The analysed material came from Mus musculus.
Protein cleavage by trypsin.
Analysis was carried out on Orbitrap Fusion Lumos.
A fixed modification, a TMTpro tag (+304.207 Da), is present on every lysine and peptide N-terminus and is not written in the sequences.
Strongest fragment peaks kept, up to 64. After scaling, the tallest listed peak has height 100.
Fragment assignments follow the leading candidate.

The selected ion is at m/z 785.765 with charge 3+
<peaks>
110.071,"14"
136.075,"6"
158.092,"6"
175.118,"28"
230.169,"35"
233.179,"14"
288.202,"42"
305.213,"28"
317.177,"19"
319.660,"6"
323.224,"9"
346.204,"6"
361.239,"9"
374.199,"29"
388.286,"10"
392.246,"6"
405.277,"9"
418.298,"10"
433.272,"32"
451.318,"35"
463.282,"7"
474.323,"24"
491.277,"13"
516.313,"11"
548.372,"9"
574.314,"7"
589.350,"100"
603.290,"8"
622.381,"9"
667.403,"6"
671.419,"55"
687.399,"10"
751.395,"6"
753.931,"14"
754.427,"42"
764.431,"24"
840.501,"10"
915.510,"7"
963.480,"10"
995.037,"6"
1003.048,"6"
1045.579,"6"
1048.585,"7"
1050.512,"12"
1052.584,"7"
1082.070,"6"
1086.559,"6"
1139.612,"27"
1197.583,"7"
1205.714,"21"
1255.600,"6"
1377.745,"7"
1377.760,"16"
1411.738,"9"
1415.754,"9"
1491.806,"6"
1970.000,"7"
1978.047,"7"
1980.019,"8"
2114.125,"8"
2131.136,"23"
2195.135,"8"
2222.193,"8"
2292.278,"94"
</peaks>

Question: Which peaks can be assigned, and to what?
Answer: 175.118 = y1 +R, 288.202 = y2 +I, 516.313 = y4 +VE, 1205.714 = y7 +KQE, 1377.760 = y9 +GD, 1491.806 = y10 +N, 491.277 = b2 +GE, 751.395 = b4 +M[+15.9949]L, 158.092 = y1-NH3, 574.314 = b3-CH4SO, 687.399 = b4-CH4SO, 463.282 = a2, 764.431 = precursor-CH4SO+++, 305.213 = tag ion

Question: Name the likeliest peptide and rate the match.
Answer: GEM[+15.9949]LLNGDKQEVEIR
How sure: 99%

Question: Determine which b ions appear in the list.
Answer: b2 and b4.

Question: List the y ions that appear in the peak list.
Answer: y1, y2, y4, y7, y9 and y10.

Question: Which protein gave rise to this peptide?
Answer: Queuosine 5'-phosphate N-glycosylase/hydrolase (QNG1, G3X8U3), residues 263 to 277.

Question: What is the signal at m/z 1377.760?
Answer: Peak m/z 1377.760 -> y9: the last 9 residues (GDKQEVEIR), charge 1+.